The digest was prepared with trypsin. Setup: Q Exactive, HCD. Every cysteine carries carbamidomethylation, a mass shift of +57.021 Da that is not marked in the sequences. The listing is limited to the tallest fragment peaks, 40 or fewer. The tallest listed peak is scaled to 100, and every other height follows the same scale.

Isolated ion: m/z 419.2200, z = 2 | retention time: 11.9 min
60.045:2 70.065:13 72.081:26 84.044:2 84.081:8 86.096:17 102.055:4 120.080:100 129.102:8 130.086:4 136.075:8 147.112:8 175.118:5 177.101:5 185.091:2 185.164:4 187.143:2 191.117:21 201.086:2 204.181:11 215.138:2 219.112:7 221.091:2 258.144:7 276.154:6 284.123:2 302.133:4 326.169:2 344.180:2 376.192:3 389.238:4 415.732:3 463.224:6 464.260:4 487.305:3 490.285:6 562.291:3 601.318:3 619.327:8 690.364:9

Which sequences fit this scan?
FAQ[Deamidated]TLEK
Certainty: 99%

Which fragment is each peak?
120.080 [immonium F], 191.117 [a2+], 86.096 [immonium L/I], 690.364 [y6+], 84.081 [immonium K-NH3], 129.102 [y1-H2O+], 147.112 [y1+], 619.327 [y5+], 219.112 [b2+], 258.144 [y2-H2O+], 276.154 [y2+], 490.285 [y4+], 102.055 [immonium E], 130.086 [y1-NH3+], 389.238 [y3+], 302.133 [int(AQ[Deamidated]T)], 601.318 [y5-H2O+], 284.123 [int(AQ[Deamidated]T-H2O)], 187.143 [int(TL-CO)], 201.086 [int(AQ[Deamidated])], 215.138 [int(TL)], 326.169 [int(Q[Deamidated]TL-H2O)], 344.180 [int(Q[Deamidated]TL)], 84.044 [immonium E-H2O]

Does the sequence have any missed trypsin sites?
Missed cleavages: none.

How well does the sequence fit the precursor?
Calc. m/z 419.2213, error -3.0 ppm.

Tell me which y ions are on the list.
y1, y2, y3, y4, y5 and y6.